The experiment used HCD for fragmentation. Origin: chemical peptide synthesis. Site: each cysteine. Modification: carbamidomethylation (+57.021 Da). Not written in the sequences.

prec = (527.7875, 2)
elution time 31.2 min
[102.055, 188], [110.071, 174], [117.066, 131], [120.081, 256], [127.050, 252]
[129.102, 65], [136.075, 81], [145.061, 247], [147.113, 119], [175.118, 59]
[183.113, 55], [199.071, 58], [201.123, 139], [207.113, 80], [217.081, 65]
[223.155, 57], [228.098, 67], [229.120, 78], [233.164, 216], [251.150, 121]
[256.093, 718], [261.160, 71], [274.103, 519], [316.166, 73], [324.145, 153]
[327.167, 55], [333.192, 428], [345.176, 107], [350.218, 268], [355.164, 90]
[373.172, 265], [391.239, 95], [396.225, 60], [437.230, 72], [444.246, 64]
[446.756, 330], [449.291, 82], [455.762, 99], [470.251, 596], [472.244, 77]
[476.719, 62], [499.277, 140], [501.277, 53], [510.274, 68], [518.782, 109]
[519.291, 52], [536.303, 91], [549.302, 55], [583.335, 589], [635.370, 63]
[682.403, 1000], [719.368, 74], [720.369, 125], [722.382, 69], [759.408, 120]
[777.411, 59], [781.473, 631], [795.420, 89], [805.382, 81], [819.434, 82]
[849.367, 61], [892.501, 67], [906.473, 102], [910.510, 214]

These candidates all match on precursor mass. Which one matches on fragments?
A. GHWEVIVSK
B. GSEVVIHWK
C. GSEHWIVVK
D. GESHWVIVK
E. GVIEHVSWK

B; GSEVVIHWK. Ion types: b and y; matched: 2 for A, 15 for B, 8 for C, 5 for D and 5 for E.

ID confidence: secure
Fragment matches: 682.403: y5, 256.093: b3-H2O, 781.473: y6, 470.251: y3, 583.335: y4, 274.103: b3, 333.192: y2, 446.756: y7-H2O^2, 350.218: VIH internal, 373.172: b4, 127.050: b2-H2O, 145.061: b2, 910.510: y7, 102.055: imm. E, 110.071: imm. H, 324.145: HW internal, 499.277: y8^2, 201.123: EV-CO internal, 117.066: a2, 251.150: IH internal, 147.113: y1, 518.782: prec-H2O^2, 345.176: a4, 455.762: y7^2, 391.239: y6^2, 355.164: b4-H2O, 229.120: EV internal, 472.244: b5, 316.166: y2-NH3, 437.230: IHW internal, 722.382: b7, 892.501: y7-H2O, 217.081: SE internal, 129.102: y1-H2O, 444.246: a5, 199.071: SE-H2O internal, 223.155: IH-CO internal